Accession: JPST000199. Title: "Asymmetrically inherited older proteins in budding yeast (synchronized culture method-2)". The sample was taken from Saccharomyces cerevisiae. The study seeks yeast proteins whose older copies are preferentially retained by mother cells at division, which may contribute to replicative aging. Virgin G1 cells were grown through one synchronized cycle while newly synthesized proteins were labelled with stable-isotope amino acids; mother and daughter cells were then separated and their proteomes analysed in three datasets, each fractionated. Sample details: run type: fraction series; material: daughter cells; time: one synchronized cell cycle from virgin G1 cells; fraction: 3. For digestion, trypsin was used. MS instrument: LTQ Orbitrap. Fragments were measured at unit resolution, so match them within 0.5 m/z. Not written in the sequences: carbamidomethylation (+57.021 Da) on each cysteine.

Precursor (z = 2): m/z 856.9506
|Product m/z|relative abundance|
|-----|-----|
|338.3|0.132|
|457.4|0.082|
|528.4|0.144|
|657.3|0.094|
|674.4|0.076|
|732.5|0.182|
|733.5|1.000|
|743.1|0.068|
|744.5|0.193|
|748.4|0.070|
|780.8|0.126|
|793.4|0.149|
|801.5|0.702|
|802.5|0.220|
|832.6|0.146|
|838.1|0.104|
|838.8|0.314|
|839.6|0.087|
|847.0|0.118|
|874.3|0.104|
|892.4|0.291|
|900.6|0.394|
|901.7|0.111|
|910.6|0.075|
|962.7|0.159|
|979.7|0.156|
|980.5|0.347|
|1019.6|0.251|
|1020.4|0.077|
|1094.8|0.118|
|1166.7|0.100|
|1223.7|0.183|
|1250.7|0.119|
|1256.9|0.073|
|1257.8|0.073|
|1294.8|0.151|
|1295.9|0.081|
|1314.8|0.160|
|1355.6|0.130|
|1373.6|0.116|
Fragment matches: y6 = 733.5; y7 = 832.6; y8 = 979.7; y9 = 1094.8; y10 = 1257.8; y11 = 1314.8; y13++ = 743.1; b9 = 980.5; y8-NH3 or b9-H2O = 962.7
Top candidate: VEGIGYDFVPQVLDR[+6.0201], firm, 99%
Modified residues: a heavy SILAC label on R15; Theoretical neutral mass: 1711.8877 Da; Share of listed intensity explained: 31%; Backbone bonds with an ion: 7 of 14; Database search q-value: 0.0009; Protein match: Cystathionine beta-synthase (CYS4, P32582); Position in protein: 243-257; Species: Saccharomyces cerevisiae; Precursor neutral mass: 1711.887 Da; Order taken from the database: V1-E2, G3-I4, P10-R15